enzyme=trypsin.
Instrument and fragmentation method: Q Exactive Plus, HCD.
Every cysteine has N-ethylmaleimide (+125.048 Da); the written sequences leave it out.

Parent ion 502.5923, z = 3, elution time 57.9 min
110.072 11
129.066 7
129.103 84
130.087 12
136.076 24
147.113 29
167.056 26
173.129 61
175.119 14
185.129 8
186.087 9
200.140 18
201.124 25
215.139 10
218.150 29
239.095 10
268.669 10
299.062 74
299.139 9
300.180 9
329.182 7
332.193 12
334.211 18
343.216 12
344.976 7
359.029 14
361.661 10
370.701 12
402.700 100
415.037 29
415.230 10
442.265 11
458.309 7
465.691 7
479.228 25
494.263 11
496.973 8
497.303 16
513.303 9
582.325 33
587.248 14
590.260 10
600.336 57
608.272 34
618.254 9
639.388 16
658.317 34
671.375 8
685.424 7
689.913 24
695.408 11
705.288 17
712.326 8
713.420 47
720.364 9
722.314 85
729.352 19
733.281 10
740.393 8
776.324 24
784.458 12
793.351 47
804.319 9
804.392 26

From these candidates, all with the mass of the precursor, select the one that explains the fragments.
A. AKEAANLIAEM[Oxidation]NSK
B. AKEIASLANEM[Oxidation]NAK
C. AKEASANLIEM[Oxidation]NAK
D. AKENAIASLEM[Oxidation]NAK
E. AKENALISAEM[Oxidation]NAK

B, AKEIASLANEM[Oxidation]NAK. Series b and y, matched ions: 3 for A, 15 for B, 7 for C, 7 for D and 7 for E.

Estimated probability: 99%
Peak identities: 147.113: y1+ | 218.150: y2+ | 332.193: y3+ | 479.228: y4+ | 608.272: y5+ | 722.314: y6+ | 361.661: y6++ | 793.351: y7+ | 200.140: b2+ | 329.182: b3+ | 442.265: b4+ | 513.303: b5+ | 600.336: b6+ | 713.420: b7+ | 784.458: b8+ | 129.103: y1-H2O+ | 130.087: y1-NH3+ | 201.124: y2-NH3+ | 415.230: y4-CH4SO+ | 590.260: y5-H2O+ | 658.317: y6-CH4SO+ | 705.288: y6-NH3+ | 729.352: y7-CH4SO+ | 776.324: y7-NH3+ | 582.325: b6-H2O+ | 695.408: b7-H2O+ | 685.424: a7+ | 185.129: internal IA | 186.087: internal AN